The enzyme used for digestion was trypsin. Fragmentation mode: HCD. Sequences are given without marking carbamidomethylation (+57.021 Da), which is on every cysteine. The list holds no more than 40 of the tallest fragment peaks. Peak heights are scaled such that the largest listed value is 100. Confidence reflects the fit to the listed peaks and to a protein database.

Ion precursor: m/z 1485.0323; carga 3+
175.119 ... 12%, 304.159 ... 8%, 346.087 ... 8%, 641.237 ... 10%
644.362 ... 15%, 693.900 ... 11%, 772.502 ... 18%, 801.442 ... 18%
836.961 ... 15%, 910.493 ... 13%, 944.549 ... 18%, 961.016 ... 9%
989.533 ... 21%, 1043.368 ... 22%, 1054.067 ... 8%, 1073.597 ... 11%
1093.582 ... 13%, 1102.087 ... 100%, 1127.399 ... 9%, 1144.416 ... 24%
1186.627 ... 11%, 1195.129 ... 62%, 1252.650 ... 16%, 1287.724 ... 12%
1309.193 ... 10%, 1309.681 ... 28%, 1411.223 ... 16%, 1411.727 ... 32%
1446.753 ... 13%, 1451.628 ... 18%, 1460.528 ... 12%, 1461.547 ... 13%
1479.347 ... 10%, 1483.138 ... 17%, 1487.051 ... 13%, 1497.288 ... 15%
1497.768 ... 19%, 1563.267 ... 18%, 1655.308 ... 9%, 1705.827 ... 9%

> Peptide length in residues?
It contains 40 residues.

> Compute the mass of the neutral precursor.
4452.075 Da; that is (m/z − 1.00728) times 3.

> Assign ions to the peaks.
y1 +R at 175.119; y2 +E at 304.159; y6 at 772.502; y8 +GD at 944.549; y9 +E at 1073.597; y11 +TL at 1287.724; y11^2+ at 644.362; y12^2+ +V at 693.900; y14^2+ +SQ at 801.442; y15^2+ +A at 836.961; y16^2+ +F at 910.493; y17^2+ +T at 961.016; y18^2+ +G at 989.533; y20^2+ +PQ at 1102.087; y21^2+ +W at 1195.129; y22^2+ +D at 1252.650; y23^2+ +L at 1309.193; y25^2+ +GF at 1411.223; y26^2+ +A at 1446.753; y27^2+ +T at 1497.288; y30^2+ +GQM at 1655.308; y31^2+ +T at 1705.827; b6 at 641.237; b9 +CNQ at 1043.368; b10 +T at 1144.416; b13 +GQM at 1460.528; y20-NH3^2+ at 1093.582; y21-NH3^2+ at 1186.627; b10-NH3 at 1127.399; precursor-NH3^3+ at 1479.347; internal-DDD at 346.087; y25^2+ isotope at 1411.727

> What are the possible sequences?
[Gln->pyro-Glu]-QAIDDDCNQTGQMTAGFLDWPQGTFASQVTLEGDKLKVER
Probability correct: 99%
Competing matches: none close

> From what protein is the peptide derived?
Electron transfer flavoprotein subunit beta (ETFB, P38117), residues 125 to 164.

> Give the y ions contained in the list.
y1, y2, y6, y8, y9, y11, y12, y14, y15, y16, y17, y18, y20, y21, y22, y23, y25, y26, y27, y30 and y31.

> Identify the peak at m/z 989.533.
At m/z 989.533 the ion is y18^2+, which denotes the last 18 residues (GTFASQVTLEGDKLKVER), charge 2+.